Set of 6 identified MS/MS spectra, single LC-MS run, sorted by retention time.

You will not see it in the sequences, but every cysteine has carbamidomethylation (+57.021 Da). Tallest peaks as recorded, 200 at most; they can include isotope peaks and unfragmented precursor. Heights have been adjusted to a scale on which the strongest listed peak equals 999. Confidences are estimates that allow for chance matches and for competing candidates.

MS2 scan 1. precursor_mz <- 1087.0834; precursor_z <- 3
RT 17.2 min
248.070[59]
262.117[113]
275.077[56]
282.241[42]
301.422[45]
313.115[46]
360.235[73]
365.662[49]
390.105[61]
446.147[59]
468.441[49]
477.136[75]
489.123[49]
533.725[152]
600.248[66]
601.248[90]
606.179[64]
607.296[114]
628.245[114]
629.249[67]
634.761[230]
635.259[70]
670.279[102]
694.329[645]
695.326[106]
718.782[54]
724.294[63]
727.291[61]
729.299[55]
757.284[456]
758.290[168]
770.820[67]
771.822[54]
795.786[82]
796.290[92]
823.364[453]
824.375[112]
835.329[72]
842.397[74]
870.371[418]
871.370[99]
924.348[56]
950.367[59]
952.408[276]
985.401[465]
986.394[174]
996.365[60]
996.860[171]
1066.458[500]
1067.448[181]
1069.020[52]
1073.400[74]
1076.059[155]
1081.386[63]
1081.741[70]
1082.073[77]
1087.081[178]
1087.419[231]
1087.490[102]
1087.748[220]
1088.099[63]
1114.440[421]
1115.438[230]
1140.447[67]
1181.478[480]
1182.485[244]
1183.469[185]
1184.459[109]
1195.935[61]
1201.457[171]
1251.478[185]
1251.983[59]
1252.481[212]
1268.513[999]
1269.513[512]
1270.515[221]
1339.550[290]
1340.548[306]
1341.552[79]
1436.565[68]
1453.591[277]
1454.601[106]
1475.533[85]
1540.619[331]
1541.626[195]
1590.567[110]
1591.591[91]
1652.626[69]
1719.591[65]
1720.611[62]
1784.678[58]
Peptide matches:
* FNNDHEIDESCNDESNASDNEESSCGKR 0.99
Molecular formula: C124H187N41O59S2 | Order taken from the database: F1-N2, N3-H5, C11-N12, S24-C25, G26-R28
Ions assigned: 360.235 -> y3, 607.296 -> y5, 694.329 -> y6, 823.364 -> y7, 952.408 -> y8, 1066.458 -> y9, 533.725 -> y9 2+, 1181.478 -> y10, 1268.513 -> y11, 634.761 -> y11 2+, 1339.550 -> y12, 670.279 -> y12 2+, 1453.591 -> y13, 727.291 -> y13 2+, 1540.619 -> y14, 770.820 -> y14 2+, 835.329 -> y15 2+, 1784.678 -> y16, 1073.400 -> y19 2+, 262.117 -> b2, 628.245 -> b5, 757.284 -> b6, 870.371 -> b7, 985.401 -> b8, 1114.440 -> b9, 1201.457 -> b10, 601.248 -> b10 2+, 1475.533 -> b12, 1590.567 -> b13, 795.786 -> b13 2+, 1719.591 -> b14, 996.365 -> b17 2+, 1251.478 -> y11-NH3, 1436.565 -> y13-NH3, 718.782 -> y13-NH3 2+, 1652.626 -> y15-NH3, 1183.469 -> b10-H2O, 600.248 -> a5, 1087.081 -> precursor 3+, 248.070 -> internal-SC, 275.077 -> internal-CN, 390.105 -> internal-CND, 446.147 -> internal-NDES, 477.136 -> internal-SCND, 629.249 -> b5 M+1, 635.259 -> y11 2+ M+1, 695.326 -> y6 M+1, 758.290 -> b6 M+1, 796.290 -> b13 2+ M+1, 824.375 -> y7 M+1, 871.370 -> b7 M+1, 1087.419 -> precursor 3+ M+1, 1087.748 -> precursor 3+ M+2, 1115.438 -> b9 M+1, 1182.485 -> y10 M+1, 1252.481 -> y11-NH3 M+1, 1269.513 -> y11 M+1, 1270.515 -> y11 M+2, 1340.548 -> y12 M+1, 1341.552 -> y12 M+2, 1454.601 -> y13 M+1, 1541.626 -> y14 M+1

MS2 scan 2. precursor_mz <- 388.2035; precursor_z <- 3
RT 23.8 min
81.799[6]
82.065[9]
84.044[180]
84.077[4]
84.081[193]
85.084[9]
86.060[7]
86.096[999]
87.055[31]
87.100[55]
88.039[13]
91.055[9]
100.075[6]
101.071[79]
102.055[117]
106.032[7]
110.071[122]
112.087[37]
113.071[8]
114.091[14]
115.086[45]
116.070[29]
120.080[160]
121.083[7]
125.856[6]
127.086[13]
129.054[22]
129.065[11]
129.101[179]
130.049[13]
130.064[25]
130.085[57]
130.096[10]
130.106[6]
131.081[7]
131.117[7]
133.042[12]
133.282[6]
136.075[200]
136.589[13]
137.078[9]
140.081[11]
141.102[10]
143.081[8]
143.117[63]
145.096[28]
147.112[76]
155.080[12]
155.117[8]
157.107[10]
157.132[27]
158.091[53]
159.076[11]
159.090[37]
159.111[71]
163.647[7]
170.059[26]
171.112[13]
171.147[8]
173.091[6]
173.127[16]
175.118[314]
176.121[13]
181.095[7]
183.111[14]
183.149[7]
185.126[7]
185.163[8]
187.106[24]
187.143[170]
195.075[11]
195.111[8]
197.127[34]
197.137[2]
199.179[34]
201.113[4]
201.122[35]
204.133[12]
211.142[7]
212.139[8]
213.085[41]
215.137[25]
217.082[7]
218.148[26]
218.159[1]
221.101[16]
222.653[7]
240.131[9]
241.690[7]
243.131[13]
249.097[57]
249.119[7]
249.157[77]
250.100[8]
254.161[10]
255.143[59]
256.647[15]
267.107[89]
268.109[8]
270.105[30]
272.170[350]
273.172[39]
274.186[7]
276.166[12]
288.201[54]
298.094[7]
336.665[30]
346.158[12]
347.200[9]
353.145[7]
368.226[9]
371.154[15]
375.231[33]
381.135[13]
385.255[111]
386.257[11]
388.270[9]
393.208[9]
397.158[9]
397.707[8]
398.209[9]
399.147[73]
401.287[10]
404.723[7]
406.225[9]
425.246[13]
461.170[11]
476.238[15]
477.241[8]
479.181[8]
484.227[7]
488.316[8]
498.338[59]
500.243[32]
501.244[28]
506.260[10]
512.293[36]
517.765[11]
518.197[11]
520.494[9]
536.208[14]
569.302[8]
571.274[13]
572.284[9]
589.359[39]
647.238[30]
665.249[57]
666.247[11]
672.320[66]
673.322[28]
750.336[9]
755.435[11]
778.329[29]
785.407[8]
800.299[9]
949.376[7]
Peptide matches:
* EHPDGELLPR 0.90
Molecular formula: C50H79N15O17 | Order taken from the database: E1-H2, P3-D4
Ions assigned: 175.118 -> y1, 272.170 -> y2, 136.589 -> y2 2+, 385.255 -> y3, 498.338 -> y4, 267.107 -> b2, 479.181 -> b4, 536.208 -> b5, 665.249 -> b6, 778.329 -> b7, 157.107 -> y1-H2O, 158.091 -> y1-NH3, 254.161 -> y2-H2O, 255.143 -> y2-NH3, 368.226 -> y3-NH3, 249.097 -> b2-H2O, 461.170 -> b4-H2O, 518.197 -> b5-H2O, 647.238 -> b6-H2O, 102.055 -> a1, 750.336 -> a7, 183.149 -> internal-LP-CO, 211.142 -> internal-LP, 213.085 -> internal-PD, 215.137 -> internal-EL-CO, 243.131 -> internal-EL, 270.105 -> internal-PDG, 399.147 -> internal-PDGE, 84.044 -> immonium E-H2O, 86.096 -> immonium L/I, 88.039 -> immonium D, 110.071 -> immonium H, 112.087 -> immonium R-NH3, 87.100 -> immonium L/I M+1, 176.121 -> y1 M+1, 250.100 -> b2-H2O M+1, 268.109 -> b2 M+1, 273.172 -> y2 M+1, 386.257 -> y3 M+1, 666.247 -> b6 M+1

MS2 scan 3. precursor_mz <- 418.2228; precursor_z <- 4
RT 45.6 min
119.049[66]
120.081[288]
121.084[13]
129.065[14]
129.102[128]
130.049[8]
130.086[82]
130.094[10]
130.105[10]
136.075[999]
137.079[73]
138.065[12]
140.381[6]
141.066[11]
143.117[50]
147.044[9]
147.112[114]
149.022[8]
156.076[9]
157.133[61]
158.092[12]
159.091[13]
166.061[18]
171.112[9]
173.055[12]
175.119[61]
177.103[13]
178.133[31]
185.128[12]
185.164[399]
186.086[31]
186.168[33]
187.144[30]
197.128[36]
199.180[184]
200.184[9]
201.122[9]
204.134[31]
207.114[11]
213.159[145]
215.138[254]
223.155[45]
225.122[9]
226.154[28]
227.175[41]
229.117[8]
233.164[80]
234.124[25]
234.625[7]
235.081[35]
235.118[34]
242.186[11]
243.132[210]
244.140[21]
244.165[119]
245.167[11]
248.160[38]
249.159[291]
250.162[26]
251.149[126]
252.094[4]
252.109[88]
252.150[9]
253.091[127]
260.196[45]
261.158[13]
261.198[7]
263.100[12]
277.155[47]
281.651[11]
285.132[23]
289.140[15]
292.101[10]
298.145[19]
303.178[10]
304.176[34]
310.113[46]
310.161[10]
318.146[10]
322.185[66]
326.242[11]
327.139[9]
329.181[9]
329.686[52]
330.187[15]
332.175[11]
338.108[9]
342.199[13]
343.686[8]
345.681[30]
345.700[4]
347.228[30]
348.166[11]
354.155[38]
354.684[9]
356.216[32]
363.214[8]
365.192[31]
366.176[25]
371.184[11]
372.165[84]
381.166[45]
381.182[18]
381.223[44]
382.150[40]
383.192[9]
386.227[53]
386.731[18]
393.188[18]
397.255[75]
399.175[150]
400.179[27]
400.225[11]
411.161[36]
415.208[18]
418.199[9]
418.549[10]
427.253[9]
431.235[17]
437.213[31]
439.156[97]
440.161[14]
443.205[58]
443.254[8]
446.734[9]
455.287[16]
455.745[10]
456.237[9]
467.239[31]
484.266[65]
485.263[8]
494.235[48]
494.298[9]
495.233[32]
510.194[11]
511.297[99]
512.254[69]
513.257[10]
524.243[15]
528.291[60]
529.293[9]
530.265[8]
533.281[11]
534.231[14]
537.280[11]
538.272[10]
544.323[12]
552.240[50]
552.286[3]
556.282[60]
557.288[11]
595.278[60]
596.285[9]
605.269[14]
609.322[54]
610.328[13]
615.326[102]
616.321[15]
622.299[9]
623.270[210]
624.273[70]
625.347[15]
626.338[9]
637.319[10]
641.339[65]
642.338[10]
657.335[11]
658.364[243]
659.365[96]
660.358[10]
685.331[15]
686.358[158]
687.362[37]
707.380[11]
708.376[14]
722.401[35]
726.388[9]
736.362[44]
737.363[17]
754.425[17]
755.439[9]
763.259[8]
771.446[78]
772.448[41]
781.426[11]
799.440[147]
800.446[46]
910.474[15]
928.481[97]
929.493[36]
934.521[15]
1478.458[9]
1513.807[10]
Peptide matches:
* ALHDGELYLFNHLK 0.99
Molecular formula: C78H116N20O21 | Order taken from the database: A1-L2
Ions assigned: 147.112 -> y1, 260.196 -> y2, 397.255 -> y3, 511.297 -> y4, 658.364 -> y5, 329.686 -> y5 2+, 771.446 -> y6, 386.227 -> y6 2+, 934.521 -> y7, 185.128 -> b2, 322.185 -> b3, 437.213 -> b4, 494.235 -> b5, 623.270 -> b6, 736.362 -> b7, 129.102 -> y1-H2O, 130.086 -> y1-NH3, 242.186 -> y2-H2O, 641.339 -> y5-NH3, 754.425 -> y6-NH3, 304.176 -> b3-H2O, 605.269 -> b6-H2O, 157.133 -> a2, 595.278 -> a6, 310.113 -> internal-HDG, 365.192 -> internal-NHL, 366.176 -> internal-LHD, 399.175 -> internal-FNH, 439.156 -> internal-HDGE, 120.081 -> immonium F, 136.075 -> immonium Y, 121.084 -> immonium F M+1, 137.079 -> immonium Y M+1, 261.198 -> y2 M+1, 330.187 -> y5 2+ M+1, 386.731 -> y6 2+ M+1, 400.179 -> internal-FNH M+1, 440.161 -> internal-HDGE M+1, 495.233 -> b5 M+1, 596.285 -> a6 M+1, 624.273 -> b6 M+1, 642.338 -> y5-NH3 M+1, 659.365 -> y5 M+1, 737.363 -> b7 M+1, 772.448 -> y6 M+1
Likely interfering peptide: VIIELASFHPK [z=3] - 213.159 -> b2, 244.165 -> y2, 326.242 -> b3, 381.223 -> y3, 455.287 -> b4, 528.291 -> y4, 615.326 -> y5, 686.358 -> y6, 799.440 -> y7, 928.481 -> y8

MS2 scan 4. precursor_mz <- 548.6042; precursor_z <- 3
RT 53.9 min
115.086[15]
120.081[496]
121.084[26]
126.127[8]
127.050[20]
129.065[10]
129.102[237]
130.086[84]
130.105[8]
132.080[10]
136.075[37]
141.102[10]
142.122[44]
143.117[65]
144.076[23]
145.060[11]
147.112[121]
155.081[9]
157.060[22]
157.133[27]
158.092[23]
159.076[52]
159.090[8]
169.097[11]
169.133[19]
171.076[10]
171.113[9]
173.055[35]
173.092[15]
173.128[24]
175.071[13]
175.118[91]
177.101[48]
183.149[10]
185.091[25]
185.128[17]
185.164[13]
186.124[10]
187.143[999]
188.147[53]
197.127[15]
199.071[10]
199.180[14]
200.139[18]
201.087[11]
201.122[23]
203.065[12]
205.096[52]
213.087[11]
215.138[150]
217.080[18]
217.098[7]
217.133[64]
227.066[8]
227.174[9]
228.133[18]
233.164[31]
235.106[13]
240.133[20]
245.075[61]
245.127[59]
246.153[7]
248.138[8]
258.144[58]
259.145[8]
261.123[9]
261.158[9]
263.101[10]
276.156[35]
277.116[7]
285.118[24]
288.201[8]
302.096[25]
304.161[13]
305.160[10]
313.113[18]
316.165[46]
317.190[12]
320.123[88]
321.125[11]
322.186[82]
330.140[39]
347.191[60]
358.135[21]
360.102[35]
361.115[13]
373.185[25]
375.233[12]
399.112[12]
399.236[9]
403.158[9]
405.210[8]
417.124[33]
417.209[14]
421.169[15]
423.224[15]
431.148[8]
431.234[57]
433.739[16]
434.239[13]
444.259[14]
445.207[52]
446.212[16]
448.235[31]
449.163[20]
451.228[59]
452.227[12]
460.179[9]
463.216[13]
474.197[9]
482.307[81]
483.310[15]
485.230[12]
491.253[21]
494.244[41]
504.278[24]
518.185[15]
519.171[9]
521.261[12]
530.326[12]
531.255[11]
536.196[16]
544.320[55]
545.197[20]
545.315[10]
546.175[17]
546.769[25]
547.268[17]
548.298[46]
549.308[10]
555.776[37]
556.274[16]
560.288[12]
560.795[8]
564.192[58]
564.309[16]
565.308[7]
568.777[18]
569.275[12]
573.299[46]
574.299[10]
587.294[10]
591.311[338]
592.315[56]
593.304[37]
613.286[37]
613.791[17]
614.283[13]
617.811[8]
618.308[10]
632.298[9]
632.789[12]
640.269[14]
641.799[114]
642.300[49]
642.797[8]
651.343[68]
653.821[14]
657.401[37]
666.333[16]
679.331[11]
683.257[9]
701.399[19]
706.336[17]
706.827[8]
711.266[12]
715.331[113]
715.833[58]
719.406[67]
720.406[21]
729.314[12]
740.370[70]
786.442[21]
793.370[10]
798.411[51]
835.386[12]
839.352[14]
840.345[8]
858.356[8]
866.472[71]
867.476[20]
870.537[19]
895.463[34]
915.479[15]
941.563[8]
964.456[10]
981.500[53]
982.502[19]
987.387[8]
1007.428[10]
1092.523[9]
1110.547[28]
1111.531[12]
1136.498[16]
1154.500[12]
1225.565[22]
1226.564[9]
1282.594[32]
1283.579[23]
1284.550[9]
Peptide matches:
* TLFGDEDFKPFAEK 0.99
Molecular formula: C77H110N16O24 | Order taken from the database: T1-L2, P10-F11
Ions assigned: 147.112 -> y1, 276.156 -> y2, 347.191 -> y3, 591.311 -> y5, 719.406 -> y6, 866.472 -> y7, 433.739 -> y7 2+, 981.500 -> y8, 491.253 -> y8 2+, 1110.547 -> y9, 555.776 -> y9 2+, 1225.565 -> y10, 613.286 -> y10 2+, 1282.594 -> y11, 641.799 -> y11 2+, 715.331 -> y12 2+, 215.138 -> b2, 129.102 -> y1-H2O, 130.086 -> y1-NH3, 258.144 -> y2-H2O, 573.299 -> y5-H2O, 701.399 -> y6-H2O, 1092.523 -> y9-H2O, 546.769 -> y9-H2O 2+, 632.789 -> y11-H2O 2+, 706.336 -> y12-H2O 2+, 706.827 -> y12-NH3 2+, 197.127 -> b2-H2O, 187.143 -> a2, 145.060 -> internal-GD-CO, 173.055 -> internal-GD, 173.092 -> internal-AE-CO, 177.101 -> internal-FG-CO, 201.087 -> internal-AE, 205.096 -> internal-FG, 217.080 -> internal-DE-CO, 217.133 -> internal-PF-CO, 227.066 -> internal-DE-H2O, 233.164 -> internal-LF-CO, 235.106 -> internal-DF-CO, 245.075 -> internal-DE, 245.127 -> internal-PF, 261.158 -> internal-LF, 263.101 -> internal-DF, 302.096 -> internal-GDE, 316.165 -> internal-PFA, 320.123 -> internal-FGD, 360.102 -> internal-DED, 417.124 -> internal-GDED, 444.259 -> internal-KPFA, 445.207 -> internal-PFAE, 449.163 -> internal-FGDE, 120.081 -> immonium F, 121.084 -> immonium F M+1, 130.105 -> y1-H2O M+1, 188.147 -> a2 M+1, 259.145 -> y2-H2O M+1, 321.125 -> internal-FGD M+1, 434.239 -> y7 2+ M+1, 446.212 -> internal-PFAE M+1, 547.268 -> y9-H2O 2+ M+1, 556.274 -> y9 2+ M+1, 574.299 -> y5-H2O M+1, 592.315 -> y5 M+1, 613.791 -> y10 2+ M+1, 642.300 -> y11 2+ M+1, 642.797 -> y11 2+ M+2, 715.833 -> y12 2+ M+1, 720.406 -> y6 M+1, 867.476 -> y7 M+1, 982.502 -> y8 M+1, 1226.564 -> y10 M+1

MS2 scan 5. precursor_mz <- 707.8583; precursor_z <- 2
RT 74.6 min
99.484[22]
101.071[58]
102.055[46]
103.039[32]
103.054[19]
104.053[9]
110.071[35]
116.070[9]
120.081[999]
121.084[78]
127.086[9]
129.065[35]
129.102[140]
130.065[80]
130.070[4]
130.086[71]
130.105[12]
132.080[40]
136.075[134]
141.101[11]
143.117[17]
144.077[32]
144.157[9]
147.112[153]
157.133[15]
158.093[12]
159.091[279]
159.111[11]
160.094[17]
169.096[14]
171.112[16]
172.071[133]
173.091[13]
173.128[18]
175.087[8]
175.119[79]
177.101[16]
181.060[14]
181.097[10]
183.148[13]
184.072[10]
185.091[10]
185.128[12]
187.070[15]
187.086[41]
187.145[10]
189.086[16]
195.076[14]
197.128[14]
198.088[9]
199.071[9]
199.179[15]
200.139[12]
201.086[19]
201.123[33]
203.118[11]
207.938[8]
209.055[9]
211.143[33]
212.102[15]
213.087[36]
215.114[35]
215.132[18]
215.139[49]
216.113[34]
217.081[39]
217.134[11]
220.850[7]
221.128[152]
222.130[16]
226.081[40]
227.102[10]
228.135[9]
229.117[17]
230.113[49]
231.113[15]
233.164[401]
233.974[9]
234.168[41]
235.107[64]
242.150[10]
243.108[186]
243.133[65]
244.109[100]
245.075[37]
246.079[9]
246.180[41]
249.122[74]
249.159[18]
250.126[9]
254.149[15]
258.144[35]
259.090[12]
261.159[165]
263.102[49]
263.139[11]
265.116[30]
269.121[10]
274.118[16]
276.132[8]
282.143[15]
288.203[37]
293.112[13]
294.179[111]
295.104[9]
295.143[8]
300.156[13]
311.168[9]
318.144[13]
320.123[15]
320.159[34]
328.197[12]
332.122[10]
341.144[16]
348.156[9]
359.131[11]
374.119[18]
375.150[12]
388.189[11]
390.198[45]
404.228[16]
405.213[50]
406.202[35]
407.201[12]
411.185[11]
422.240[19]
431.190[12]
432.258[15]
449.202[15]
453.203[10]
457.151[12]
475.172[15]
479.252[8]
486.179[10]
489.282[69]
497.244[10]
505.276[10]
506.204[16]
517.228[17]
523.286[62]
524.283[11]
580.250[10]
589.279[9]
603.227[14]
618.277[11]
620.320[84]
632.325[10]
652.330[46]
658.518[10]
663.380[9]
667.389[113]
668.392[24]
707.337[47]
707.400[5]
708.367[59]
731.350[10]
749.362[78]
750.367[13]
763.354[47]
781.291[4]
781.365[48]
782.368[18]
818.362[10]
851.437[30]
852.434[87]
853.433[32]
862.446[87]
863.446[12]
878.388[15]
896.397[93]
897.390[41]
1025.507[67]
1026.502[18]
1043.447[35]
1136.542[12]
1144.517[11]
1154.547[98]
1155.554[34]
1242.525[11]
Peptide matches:
* FLEYLEMGWVK 0.99
Molecular formula: C69H99N13O17S | Order taken from the database: F1-L2
Ions assigned: 147.112 -> y1, 246.180 -> y2, 432.258 -> y3, 489.282 -> y4, 620.320 -> y5, 749.362 -> y6, 862.446 -> y7, 1025.507 -> y8, 1154.547 -> y9, 261.159 -> b2, 390.198 -> b3, 129.102 -> y1-H2O, 130.086 -> y1-NH3, 731.350 -> y6-H2O, 1136.542 -> y9-H2O, 233.164 -> a2, 215.139 -> internal-LE-CO, 216.113 -> internal-GW-CO, 243.133 -> internal-LE, 244.109 -> internal-GW, 265.116 -> internal-EY-CO, 293.112 -> internal-EY, 102.055 -> immonium E, 104.053 -> immonium M, 120.081 -> immonium F, 136.075 -> immonium Y, 159.091 -> immonium W, 121.084 -> immonium F M+1, 160.094 -> immonium W M+1, 234.168 -> a2 M+1, 750.367 -> y6 M+1, 863.446 -> y7 M+1, 1026.502 -> y8 M+1, 1155.554 -> y9 M+1
Likely interfering peptide: NGAIDFGWDTFDEETQFK [z=3] - 172.071 -> b2, 243.108 -> b3, 294.179 -> y2, 422.240 -> y3, 523.286 -> y4, 652.330 -> y5, 781.365 -> y6, 896.397 -> y7, 1144.517 -> y9

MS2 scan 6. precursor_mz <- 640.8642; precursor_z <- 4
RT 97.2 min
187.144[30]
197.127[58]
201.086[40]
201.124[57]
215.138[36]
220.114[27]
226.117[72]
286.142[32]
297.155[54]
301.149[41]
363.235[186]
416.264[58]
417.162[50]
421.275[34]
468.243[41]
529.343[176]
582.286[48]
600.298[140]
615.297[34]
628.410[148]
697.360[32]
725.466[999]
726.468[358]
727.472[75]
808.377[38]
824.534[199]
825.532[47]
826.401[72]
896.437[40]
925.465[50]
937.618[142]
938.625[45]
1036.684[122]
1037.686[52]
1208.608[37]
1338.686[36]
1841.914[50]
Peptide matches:
* ADVNSLPQALSEAEVVIVPVLLQR 0.90
Molecular formula: C114H194N30O36 | Order taken from the database: A1-V3, N4-L6, Q8-A9, L10-V15, L22-R24
Ions assigned: 416.264 -> y3, 529.343 -> y4, 628.410 -> y5, 725.466 -> y6, 363.235 -> y6 2+, 824.534 -> y7, 937.618 -> y8, 1036.684 -> y9, 286.142 -> b3, 600.298 -> b6, 697.360 -> b7, 896.437 -> b9, 582.286 -> b6-H2O, 808.377 -> b8-NH3, 197.127 -> internal-VP, 201.086 -> internal-EA, 201.124 -> internal-SL, 226.117 -> internal-PQ, 297.155 -> internal-PQA, 301.149 -> internal-VNS, 417.162 -> internal-SEAE, 726.468 -> y6 M+1, 727.472 -> y6 M+2, 825.532 -> y7 M+1, 938.625 -> y8 M+1, 1037.686 -> y9 M+1

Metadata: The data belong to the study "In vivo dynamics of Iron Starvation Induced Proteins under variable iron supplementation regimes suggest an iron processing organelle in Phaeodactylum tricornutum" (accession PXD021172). Sample source (organism): Phaeodactylum tricornutum. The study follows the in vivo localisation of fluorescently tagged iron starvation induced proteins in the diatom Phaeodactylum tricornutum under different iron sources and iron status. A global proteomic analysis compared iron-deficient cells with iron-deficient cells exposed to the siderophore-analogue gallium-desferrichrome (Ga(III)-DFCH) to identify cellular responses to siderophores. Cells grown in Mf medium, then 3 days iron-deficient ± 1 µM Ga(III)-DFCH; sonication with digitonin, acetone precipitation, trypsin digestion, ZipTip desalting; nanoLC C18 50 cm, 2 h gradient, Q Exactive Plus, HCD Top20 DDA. Sample conditions: material: cells. The proteins underwent trypsin digestion. Analysis was carried out on Q Exactive Plus.